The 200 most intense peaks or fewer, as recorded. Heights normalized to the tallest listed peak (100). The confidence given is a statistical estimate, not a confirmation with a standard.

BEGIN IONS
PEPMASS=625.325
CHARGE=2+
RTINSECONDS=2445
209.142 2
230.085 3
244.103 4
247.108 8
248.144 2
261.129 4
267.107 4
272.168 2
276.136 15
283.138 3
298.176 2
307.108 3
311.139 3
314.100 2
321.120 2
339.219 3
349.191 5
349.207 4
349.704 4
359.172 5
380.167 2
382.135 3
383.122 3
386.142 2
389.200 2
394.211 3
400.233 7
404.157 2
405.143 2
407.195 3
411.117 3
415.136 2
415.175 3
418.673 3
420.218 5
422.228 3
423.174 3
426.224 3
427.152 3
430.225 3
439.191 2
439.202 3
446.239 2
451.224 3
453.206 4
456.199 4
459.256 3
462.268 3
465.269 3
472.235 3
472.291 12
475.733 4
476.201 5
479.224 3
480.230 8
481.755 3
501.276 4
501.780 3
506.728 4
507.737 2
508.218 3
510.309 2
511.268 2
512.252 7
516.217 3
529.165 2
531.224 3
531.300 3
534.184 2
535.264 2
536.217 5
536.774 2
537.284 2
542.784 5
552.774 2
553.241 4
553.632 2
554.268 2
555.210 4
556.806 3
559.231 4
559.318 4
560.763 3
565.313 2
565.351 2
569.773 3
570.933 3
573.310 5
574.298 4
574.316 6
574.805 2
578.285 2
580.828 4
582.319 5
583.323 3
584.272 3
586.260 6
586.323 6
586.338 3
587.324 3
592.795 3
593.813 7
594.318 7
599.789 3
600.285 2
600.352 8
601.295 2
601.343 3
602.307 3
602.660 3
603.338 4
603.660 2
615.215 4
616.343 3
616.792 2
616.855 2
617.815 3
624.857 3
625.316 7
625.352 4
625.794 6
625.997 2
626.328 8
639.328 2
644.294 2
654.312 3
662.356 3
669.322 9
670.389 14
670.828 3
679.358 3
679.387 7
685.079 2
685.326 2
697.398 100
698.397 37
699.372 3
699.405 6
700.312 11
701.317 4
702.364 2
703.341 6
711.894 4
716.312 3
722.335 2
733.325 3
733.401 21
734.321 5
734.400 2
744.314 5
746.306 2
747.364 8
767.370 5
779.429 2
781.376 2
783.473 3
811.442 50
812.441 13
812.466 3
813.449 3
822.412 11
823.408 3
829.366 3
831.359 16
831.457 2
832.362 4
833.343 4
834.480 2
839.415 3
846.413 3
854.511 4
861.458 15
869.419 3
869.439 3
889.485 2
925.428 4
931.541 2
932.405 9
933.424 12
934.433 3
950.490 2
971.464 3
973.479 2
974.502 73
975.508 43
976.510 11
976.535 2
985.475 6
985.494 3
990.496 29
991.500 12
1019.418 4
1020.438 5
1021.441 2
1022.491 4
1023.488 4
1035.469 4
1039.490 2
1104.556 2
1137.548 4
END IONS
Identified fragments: y_2 +PR = 272.168, y_3 +Q = 400.233, y_5 +SL = 600.352, y_6 +P = 697.398, y_6^2 = 349.207, y_7 +N = 811.442, y_8 +Y = 974.502, b_2 +FQ = 276.136, b_3 +Y = 439.202, b_4 +N = 553.241, y_6-H2O = 679.387, y_9-H2O^2 = 542.784, b_4-NH3 = 536.217, a_2 = 248.144, int(PSL) = 298.176, y_6+i = 698.397, y_6+2i = 699.405, y_7+i = 812.441, y_7+2i = 813.449, y_8+i = 975.508, y_8+2i = 976.510
Best hit: FQYNPSLQPR (prob. 0.98)
Mods: none
Explained intensity: 35%
Bond coverage: 6 of 9
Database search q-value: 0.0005
Protein match: Neurofibromin (NF1, P21359)
Position in protein: 2238-2247
Taxon: Homo sapiens
Precursor neutral mass: 1248.635 Da
Cleavage: one end was not made by the enzyme

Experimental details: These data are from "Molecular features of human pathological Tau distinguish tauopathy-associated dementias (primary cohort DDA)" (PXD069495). Sampled organism(s): Homo sapiens. enzyme=trypsin. MS used: timsTOF Pro.